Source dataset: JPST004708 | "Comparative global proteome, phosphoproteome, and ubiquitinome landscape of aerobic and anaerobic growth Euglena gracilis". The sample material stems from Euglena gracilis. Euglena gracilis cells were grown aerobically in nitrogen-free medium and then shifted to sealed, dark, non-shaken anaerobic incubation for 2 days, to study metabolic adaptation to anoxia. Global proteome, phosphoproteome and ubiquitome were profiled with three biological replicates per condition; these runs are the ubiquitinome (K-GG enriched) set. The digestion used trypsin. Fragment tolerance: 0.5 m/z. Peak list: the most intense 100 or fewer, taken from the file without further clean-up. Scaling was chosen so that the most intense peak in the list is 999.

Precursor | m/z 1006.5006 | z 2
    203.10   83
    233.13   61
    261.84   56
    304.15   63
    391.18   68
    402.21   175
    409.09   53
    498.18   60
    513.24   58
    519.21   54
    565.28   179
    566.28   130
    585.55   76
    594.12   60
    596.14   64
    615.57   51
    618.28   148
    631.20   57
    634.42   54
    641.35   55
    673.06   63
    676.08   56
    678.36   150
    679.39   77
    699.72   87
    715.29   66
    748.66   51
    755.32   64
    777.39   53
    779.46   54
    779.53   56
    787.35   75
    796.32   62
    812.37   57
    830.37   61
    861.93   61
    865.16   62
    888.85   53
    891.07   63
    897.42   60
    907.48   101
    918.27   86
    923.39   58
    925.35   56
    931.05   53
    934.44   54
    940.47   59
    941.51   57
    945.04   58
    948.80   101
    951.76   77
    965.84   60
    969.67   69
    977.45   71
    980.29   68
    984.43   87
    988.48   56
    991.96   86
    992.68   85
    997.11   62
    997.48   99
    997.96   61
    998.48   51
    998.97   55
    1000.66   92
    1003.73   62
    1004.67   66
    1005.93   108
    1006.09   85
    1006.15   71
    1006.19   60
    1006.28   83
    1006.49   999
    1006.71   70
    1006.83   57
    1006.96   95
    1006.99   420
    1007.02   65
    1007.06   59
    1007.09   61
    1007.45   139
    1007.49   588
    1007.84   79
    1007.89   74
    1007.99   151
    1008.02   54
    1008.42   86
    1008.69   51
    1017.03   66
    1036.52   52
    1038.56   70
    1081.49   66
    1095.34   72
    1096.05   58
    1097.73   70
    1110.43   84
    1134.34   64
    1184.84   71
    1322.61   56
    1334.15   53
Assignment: FIEEVTQEEQTLYVQR (firm)
Modifications: none
Molecular formula: C89H138N22O31
Mass error: -1.6 ppm
Intensity explained: 13%
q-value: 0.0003
Fragment annotation:
m/z 402.21: y3 +VQR
m/z 565.28: y4 +Y
m/z 678.36: y5 +L
m/z 779.53: y6 +T
m/z 907.48: y7 +Q
m/z 1036.52: y8 +E
m/z 519.21: b4
m/z 618.28: b5 +V
m/z 830.37: b7-NH3
m/z 233.13: a2
m/z 997.48: precursor-H2O++
m/z 679.39: y5 M+1